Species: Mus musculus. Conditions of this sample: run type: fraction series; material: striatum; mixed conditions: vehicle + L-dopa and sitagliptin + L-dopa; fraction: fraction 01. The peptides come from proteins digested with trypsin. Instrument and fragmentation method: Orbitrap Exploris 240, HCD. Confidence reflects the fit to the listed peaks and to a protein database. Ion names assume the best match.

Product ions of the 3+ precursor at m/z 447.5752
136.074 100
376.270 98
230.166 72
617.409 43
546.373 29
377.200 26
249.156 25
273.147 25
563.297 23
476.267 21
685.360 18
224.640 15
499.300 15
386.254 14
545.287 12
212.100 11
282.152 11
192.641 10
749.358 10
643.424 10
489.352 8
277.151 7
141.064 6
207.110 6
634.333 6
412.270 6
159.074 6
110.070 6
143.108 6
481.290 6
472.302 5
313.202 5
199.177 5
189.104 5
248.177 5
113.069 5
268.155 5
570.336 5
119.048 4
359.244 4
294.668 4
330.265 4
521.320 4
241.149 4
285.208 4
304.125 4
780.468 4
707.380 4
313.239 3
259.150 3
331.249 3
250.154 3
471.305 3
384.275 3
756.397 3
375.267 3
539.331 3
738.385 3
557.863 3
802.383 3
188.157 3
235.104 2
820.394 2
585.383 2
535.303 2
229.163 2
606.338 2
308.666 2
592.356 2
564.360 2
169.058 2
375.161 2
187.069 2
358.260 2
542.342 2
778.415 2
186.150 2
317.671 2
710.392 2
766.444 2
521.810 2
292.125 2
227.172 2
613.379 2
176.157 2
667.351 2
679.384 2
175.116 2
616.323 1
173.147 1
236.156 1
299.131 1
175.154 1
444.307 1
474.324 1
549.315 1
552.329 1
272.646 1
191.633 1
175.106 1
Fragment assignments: no ion series assigned
Matches: no reliable match